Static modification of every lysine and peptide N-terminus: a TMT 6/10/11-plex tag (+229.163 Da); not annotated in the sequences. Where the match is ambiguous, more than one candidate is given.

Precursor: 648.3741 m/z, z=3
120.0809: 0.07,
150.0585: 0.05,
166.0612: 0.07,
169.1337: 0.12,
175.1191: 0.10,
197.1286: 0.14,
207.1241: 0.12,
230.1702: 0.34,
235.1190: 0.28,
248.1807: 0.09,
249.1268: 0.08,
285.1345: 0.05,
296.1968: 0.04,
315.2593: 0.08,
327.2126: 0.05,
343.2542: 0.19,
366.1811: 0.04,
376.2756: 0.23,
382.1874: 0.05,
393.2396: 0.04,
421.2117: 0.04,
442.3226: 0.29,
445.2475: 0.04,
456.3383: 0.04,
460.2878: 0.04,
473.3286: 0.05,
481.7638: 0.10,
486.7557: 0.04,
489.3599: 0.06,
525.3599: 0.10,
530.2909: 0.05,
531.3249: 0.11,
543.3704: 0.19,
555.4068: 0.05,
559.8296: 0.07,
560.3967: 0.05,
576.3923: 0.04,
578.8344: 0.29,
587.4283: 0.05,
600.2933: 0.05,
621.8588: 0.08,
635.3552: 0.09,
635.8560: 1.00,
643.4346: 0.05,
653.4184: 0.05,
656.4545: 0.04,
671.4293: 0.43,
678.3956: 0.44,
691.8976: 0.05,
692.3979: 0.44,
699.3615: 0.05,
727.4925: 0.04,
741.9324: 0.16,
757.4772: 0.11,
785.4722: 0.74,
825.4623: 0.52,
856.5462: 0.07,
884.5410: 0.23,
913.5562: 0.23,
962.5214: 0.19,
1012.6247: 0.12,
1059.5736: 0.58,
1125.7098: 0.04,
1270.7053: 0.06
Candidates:
1. IVTQNVPHFFAVVSR: confident
PTMs: only the fixed ones; Elemental formula: C88[13C]4H144N23[15N]O22; Share of listed intensity explained: 62%; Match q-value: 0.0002; Protein's organism: Drosophila melanogaster; Neutral mass: 1942.100 Da
Peak identities:
* 120.0809 = F immonium
* 169.1337 = internal VP-CO
* 175.1191 = y1
* 197.1286 = internal VP
* 207.1241 = internal PH-CO
* 230.1702 = cleaved tag
* 235.1190 = internal PH
* 285.1345 = internal HF
* 315.2593 = a1
* 343.2542 = b1
* 366.1811 = internal FFA
* 382.1874 = internal PHF
* 442.3226 = b2
* 460.2878 = y4
* 481.7638 = y8²⁺
* 525.3599 = b3-H2O
* 530.2909 = y9²⁺
* 531.3249 = y5
* 543.3704 = b3
* 559.8296 = b8²⁺
* 600.2933 = internal PHFFA
* 643.4346 = a4
* 653.4184 = b4-H2O
* 671.4293 = b4
* 678.3956 = y6
* 699.3615 = internal PHFFAV
* 757.4772 = a5
* 785.4722 = b5
* 825.4623 = y7
* 856.5462 = a6
* 884.5410 = b6
* 962.5214 = y8
* 1059.5736 = y9

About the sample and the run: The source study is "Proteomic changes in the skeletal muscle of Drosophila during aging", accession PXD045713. The material is from Drosophila melanogaster. Experimental condition: run type: fraction series; strain: w1118; material: thorax (skeletal muscle), male; mixed conditions: age 1 week and 8 weeks; fraction: 15. Cleavage enzyme: trypsin. These are HCD spectra acquired on Orbitrap Fusion.